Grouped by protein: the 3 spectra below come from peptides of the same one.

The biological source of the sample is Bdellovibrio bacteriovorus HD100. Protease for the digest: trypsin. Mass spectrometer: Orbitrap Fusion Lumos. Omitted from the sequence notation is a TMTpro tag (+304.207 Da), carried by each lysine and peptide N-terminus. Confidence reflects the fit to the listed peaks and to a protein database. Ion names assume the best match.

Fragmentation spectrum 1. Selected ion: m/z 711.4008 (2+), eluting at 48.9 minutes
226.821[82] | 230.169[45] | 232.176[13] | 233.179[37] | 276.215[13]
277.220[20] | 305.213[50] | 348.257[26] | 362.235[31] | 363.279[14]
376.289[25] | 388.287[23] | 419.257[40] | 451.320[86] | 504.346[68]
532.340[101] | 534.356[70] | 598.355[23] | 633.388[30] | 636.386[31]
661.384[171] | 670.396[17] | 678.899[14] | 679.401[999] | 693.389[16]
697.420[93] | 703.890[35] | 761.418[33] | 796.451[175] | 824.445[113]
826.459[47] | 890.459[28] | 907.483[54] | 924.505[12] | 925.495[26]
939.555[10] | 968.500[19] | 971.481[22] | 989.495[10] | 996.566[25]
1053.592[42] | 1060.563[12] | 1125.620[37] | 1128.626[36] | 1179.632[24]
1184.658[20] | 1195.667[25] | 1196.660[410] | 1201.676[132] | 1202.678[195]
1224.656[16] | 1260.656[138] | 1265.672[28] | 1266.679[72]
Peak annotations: y1 +K 451.320, y2 +M(+15.99) 598.355, y3 +Y 761.418, y4 +E 890.459, y6 +GI 1060.563, b1 +G 362.235, b2 +G 419.257, b3 +I 532.340, b4 +E 661.384, b5 +Y 824.445, b6 +M(+15.99) 971.481, y2-CH4SO 534.356, y3-CH4SO 697.420, y4-CH4SO 826.459, y6-CH4SO 996.566, b6-CH4SO 907.483, a3 504.346, a4 633.388, a5 796.451, precursor-CH4SO++ 679.401, whole tag 305.213
Rank 1: GGIEYM(+15.99)K
Confidence: secure

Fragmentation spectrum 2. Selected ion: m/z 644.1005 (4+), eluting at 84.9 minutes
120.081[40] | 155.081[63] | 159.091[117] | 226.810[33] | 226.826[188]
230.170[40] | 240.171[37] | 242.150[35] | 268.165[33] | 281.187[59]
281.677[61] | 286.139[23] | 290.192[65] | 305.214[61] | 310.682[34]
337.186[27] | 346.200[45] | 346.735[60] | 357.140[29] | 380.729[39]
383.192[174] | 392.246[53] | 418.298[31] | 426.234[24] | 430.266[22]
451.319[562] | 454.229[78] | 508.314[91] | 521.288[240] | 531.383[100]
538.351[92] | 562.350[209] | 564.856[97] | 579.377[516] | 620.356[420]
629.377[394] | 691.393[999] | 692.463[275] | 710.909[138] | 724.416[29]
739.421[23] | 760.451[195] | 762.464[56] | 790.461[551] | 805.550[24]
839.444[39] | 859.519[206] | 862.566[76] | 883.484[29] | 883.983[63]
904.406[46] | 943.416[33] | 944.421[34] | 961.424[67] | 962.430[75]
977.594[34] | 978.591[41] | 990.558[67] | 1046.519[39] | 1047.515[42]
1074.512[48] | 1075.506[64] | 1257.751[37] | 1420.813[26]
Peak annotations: y1 +K 451.319, y2 +S 538.351, y4 +AD 724.416, y5 +D 839.444, b6++ 508.314, b7++ +L 564.856, b8 +E 1257.751, b8++ 629.377, b9 +Y 1420.813, b9++ 710.909, immonium W 159.091, whole tag 305.214
Rank 1: RIENVVLEYWQDADSK
Confidence: secure

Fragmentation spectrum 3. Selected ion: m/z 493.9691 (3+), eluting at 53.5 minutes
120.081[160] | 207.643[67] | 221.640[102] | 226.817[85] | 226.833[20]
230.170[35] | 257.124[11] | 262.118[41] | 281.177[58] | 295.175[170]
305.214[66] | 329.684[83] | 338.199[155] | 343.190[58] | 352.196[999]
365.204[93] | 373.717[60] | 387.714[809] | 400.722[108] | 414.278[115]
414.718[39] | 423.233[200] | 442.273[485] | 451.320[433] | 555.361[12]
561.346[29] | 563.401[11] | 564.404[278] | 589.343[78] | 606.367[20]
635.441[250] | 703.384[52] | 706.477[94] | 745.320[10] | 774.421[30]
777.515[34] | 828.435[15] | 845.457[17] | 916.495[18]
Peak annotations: y1 +K 451.320, y2 +L 564.404, y3 +A 635.441, y4 +A 706.477, y5 +A 777.515, b1 +H 442.273, b1++ 221.640, b2 +F 589.343, b2++ 295.175, b3 +N 703.384, b3++ 352.196, b4 +A 774.421, b4++ 387.714, b5 +A 845.457, b5++ 423.233, b6 +A 916.495, b3-H2O++ 343.190, b5-NH3 828.435, b5-NH3++ 414.718, a1 414.278, a2 561.346, internal-NAA 257.124, internal-FN 262.118, immonium F 120.081, whole tag 305.214
Rank 1: HFNAAALK
Confidence: secure

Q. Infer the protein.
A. Dys protein (dys, Q6MKN9).

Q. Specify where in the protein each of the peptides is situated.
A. HFNAAALK (14-21), RIENVVLEYWQDADSK (124-139), GGIEYMK (212-218).

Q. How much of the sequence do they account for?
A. The peptides include 31 of the 323 residues of the protein (10%).